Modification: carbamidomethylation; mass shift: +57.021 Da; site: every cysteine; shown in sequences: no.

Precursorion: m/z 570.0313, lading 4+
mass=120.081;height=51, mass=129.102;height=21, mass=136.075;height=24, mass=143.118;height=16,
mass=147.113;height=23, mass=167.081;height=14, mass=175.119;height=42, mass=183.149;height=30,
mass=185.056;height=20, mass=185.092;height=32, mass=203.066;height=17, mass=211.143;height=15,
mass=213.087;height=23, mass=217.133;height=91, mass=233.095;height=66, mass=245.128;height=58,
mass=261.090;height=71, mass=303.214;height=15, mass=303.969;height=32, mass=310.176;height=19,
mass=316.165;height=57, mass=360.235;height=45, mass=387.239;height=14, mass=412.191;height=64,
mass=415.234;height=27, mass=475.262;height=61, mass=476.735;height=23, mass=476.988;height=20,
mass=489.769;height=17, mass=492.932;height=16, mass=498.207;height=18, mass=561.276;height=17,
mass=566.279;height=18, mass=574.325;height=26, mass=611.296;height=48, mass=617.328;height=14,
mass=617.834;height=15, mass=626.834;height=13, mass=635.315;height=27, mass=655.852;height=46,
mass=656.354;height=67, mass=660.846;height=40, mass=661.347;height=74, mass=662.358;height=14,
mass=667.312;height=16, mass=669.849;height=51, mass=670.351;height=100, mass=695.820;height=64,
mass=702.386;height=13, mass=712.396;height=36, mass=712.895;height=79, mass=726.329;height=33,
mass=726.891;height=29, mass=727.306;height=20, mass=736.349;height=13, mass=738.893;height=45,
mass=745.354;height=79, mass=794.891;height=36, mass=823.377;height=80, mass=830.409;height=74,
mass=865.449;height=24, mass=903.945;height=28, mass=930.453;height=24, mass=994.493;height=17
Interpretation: EMIPFAVVGSDHEYQVN(+0.98)GKR (0.99)
PTMs: deamidation on N17 | Theoretical neutral mass: 2276.0896 Da | Bond coverage: 17 of 19 | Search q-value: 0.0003 | Protein match: Septin-9 (SEPTIN9, Q9UHD8) | Residues: 493-512 | Organism: Homo sapiens | Measured neutral mass: 2276.096 Da | Residues whose order the peaks leave open: E1-M2, S10-D11
Ions assigned:
imm F 120.081
imm Y 136.075
y1 175.119
a2 233.095
b2 261.090
y2 303.214
PFA internal 316.165
y3 360.235
PFAV internal 415.234
y4 475.262
y17(4+) 476.735
y17(4+)+i 476.988
y9(2+) 566.279
y5 574.325
y17(3+) 635.315
y11(2+) 667.312
y12(2+) 695.820
y6 702.386
y13-H2O(2+) 736.349
y13(2+) 745.354
y14(2+) 794.891
y15(2+) 830.409
y7 865.449
y16(2+) 903.945
y8 994.493

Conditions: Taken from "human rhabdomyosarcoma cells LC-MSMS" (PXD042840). The sample material stems from Homo sapiens. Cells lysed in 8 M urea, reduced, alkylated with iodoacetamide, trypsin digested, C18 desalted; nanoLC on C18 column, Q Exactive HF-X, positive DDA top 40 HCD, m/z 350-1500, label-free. Conditions of this sample: strain: RD cell line; EV-A71 strain H; material: cells; medium: DMEM with 2% FBS; treatment: EV-A71 infection + Pien Tze Huang; dose: 20 µg/mL Pien Tze Huang; MOI 0.01; time: 24 h. Proteins were subjected to digestion with trypsin. Frag. method: HCD.